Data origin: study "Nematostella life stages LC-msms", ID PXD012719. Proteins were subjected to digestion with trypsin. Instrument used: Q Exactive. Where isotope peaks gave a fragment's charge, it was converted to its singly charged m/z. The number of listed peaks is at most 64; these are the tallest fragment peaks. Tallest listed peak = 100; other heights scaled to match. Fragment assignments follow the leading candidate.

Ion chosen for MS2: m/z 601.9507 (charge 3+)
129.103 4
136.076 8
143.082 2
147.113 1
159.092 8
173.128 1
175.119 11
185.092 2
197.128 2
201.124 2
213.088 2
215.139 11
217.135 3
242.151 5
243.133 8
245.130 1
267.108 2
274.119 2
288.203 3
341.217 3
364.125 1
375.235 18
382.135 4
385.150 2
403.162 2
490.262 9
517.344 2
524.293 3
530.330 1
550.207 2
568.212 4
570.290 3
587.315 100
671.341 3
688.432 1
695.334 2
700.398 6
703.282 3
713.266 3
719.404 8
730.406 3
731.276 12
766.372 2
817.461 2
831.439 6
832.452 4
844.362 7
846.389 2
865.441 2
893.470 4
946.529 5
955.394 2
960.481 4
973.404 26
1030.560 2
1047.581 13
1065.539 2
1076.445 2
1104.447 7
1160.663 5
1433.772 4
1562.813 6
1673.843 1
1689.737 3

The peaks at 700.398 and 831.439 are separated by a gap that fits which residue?
The step is 131.041; methionine (M) has residue mass 131.040 and matches it.

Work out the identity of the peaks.
y(1) 175.12, y(3) 375.24, y(4) 490.26, y(5) 587.32, y(6) 700.40, y(7) 831.44, y(8) 960.48, b(2) 267.11, b(3) 382.14, b(4) 568.21, b(5) 731.28, b(6) 844.36, b(7) 973.40, b(8) 1104.45, y(5)-NH3 570.29, b(3)-H2O 364.13, b(4)-H2O 550.21, b(5)-H2O 713.27, b(7)-H2O 955.39, a(5) 703.28, a(8) 1076.45, TV-CO internal 173.13, PD-CO internal 185.09, TV internal 201.12, PD internal 213.09, IE-CO internal 215.14, MI-CO internal 217.14, IE internal 243.13, MI internal 245.13, imm Y 136.08, imm W 159.09

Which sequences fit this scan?
EHDWYIEMIPDTVR (0.99)

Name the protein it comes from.
3'(2'),5'-bisphosphate nucleotidase 1 (NEMVEDRAFT_v1g210710, A7SDS6), residues 297 to 310.

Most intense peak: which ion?
m/z 587.315 is y(5): the last 5 residues (PDTVR), charge 1+.

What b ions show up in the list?
b2, b3, b4, b5, b6, b7 and b8.